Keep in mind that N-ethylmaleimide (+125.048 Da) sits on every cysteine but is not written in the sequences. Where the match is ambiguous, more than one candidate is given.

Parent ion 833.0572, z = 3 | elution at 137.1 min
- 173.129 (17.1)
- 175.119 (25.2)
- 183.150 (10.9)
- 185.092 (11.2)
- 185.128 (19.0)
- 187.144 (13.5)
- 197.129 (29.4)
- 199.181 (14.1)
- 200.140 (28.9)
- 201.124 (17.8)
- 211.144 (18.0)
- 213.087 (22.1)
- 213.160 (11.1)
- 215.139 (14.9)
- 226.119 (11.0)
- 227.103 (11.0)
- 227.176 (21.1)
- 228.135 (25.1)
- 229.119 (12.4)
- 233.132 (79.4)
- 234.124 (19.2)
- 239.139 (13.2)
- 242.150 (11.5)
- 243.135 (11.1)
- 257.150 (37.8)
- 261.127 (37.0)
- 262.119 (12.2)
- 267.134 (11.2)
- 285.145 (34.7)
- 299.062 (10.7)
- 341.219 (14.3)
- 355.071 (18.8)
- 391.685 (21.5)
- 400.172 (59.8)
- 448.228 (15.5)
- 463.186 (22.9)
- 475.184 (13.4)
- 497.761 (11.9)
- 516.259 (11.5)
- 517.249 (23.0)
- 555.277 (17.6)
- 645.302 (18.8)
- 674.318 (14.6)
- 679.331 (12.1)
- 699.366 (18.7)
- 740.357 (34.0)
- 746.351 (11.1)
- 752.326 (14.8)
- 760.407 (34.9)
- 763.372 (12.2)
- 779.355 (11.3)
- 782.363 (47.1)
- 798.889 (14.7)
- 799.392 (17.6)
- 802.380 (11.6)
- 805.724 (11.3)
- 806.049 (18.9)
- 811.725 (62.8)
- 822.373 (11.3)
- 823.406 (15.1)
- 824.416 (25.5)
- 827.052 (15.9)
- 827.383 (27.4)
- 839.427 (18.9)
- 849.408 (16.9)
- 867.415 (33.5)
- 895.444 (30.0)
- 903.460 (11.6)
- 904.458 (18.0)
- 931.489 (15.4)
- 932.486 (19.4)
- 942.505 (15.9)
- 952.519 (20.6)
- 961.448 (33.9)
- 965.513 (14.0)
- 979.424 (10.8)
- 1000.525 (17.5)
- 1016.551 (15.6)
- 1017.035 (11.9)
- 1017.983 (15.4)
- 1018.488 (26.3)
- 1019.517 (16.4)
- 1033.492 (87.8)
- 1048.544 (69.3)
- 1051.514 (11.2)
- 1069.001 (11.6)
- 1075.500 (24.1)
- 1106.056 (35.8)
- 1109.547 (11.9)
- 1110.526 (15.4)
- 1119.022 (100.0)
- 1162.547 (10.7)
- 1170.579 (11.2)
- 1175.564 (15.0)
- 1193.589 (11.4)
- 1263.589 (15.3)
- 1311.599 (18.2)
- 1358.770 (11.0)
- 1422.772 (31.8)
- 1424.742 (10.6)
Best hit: M(ox)LSDLGMHATISDDVLHEICR 99%
Elemental formula: C104H169N29O36S3 | Intensity explained: 39% | Protein match: Nedd8-activating enzyme E1 regulatory subunit (APP-BP1, Q9VTE9) | Residues: 454-474 | Order not shown by the fragments: G6-M7, T10-I11, S12-D13, I19-C20
Peak assignments: y_19 2+ (1119.022), a_2 (233.132), parent-CH4SO 3+ (811.725), y_5 (782.363), b_2 (261.127), y_16 2+ (961.448), y_14 2+ (867.415), y_6 (895.444), b_2-CH4SO (197.129), parent-NH3 3+ (827.383), y_17 2+ M+1 (1018.488), y_1 (175.119), y_18 2+ (1075.500), b_4 (463.186), y_5 2+ (391.685), y_4 (645.302), y_10 (1311.599), y_8 2+ (555.277), y_13 2+ M+1 (799.392), b_16-H2O 2+ (849.408), parent-H2O 3+ (827.052), y_6 2+ (448.228), y_17 2+ (1017.983), y_20 2+ (1175.564), b_14 2+ (752.326), y_13 2+ (798.889), y_12 2+ (763.372), y_8 (1109.547), y_7 2+ (497.761), y_3 (516.259), y_19 3+ (746.351)

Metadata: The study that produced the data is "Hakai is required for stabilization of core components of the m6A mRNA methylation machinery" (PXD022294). The sample derives from Drosophila melanogaster. Digestion was done with trypsin. Measured on Q Exactive Plus (HCD).